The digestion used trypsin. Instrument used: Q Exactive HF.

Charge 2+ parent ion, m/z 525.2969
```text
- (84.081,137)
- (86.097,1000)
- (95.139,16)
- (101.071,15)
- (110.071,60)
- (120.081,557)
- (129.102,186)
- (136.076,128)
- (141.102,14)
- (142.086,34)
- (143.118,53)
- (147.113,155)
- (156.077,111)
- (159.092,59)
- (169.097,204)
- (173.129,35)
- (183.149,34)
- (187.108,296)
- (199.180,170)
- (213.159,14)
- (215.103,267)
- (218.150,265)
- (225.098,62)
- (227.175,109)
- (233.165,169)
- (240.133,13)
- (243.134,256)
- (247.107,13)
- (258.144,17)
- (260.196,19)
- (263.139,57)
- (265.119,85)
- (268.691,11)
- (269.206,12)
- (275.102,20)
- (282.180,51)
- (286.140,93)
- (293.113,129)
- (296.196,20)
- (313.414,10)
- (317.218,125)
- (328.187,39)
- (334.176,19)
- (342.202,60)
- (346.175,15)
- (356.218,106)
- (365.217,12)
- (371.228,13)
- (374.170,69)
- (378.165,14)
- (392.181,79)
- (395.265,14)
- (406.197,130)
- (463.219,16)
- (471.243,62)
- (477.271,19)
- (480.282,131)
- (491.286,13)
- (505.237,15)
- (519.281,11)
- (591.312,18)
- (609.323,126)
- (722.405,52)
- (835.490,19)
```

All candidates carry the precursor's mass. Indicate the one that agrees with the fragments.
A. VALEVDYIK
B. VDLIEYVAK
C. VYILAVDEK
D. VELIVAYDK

It is B, VDLIEYVAK. The matched b and y ions number 2 for A, 9 for B, 2 for C and 2 for D.

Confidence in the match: 99%
Fragment matches: {"imm. K-NH3": 84.081, "imm. L/I": 86.097, "y1-H2O": 129.102, "imm. Y": 136.076, "y1": 147.113, "a2": 187.108, "int LI-CO": 199.180, "b2": 215.103, "y2": 218.150, "int LI": 227.175, "int IE": 243.134, "int YV": 263.139, "int EY-CO": 265.119, "int EY-H2O": 275.102, "int EY": 293.113, "y3": 317.218, "b3": 328.187, "int YVA": 334.176, "int DLI": 342.202, "int LIE": 356.218, "int EYV-H2O": 374.170, "int EYV": 392.181, "int IEY": 406.197, "int EYVA": 463.219, "int DLIE": 471.243, "y4": 480.282, "int LIEY": 519.281, "y5-H2O": 591.312, "y5": 609.323, "y6": 722.405, "y7": 835.490}